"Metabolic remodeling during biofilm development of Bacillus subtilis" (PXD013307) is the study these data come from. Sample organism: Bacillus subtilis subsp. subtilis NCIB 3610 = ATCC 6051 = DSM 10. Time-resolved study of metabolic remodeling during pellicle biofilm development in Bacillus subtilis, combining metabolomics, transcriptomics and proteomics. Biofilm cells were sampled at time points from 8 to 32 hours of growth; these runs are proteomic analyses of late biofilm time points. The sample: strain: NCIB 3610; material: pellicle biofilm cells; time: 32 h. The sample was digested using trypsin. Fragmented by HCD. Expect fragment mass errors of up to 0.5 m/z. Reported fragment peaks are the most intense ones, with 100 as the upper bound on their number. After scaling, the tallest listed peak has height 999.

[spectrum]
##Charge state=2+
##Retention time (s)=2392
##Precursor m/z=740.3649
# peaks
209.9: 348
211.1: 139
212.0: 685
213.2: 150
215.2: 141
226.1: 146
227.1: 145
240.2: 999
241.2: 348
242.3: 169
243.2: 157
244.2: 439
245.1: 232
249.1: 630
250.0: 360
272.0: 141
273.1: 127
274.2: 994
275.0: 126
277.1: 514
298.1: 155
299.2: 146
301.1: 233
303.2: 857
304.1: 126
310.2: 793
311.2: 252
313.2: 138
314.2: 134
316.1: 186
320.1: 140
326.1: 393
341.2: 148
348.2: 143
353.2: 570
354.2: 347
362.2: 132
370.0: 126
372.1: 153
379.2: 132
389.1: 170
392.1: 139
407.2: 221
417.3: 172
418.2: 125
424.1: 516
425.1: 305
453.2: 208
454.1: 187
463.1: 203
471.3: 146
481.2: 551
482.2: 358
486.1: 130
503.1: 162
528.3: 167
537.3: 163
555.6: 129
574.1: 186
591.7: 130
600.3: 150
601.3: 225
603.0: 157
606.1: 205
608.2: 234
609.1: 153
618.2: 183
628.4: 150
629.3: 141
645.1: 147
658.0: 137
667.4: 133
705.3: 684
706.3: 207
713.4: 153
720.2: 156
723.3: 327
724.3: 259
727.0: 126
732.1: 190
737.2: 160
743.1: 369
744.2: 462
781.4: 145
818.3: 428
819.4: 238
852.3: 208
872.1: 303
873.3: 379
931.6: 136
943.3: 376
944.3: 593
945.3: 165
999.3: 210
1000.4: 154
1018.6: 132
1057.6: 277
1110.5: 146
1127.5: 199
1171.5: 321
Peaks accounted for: a2 212.0 | b2 240.2 | y2 310.2 | b3 353.2 | y3 424.1 | a4 453.2 | b4-18 463.1 | b4 481.2 | y4 537.3 | a5 600.3 | y5 608.2 | b5 628.4 | y6 737.2 | b6 743.1 | y7 852.3 | b8 943.3 | y8 999.3 | y8 isotope 1000.4 | y9 1127.5
Leading candidate: QE[Dehydrated]LQFDEAINYK (confidence 75%); alternatively QELQFD[Dehydrated]EAINYK (confidence 10%)
Source protein: Putative NADP-dependent oxidoreductase YfmJ (yfmJ, O34812)
Protein positions: 188-199
Precursor neutral mass: 1478.715 Da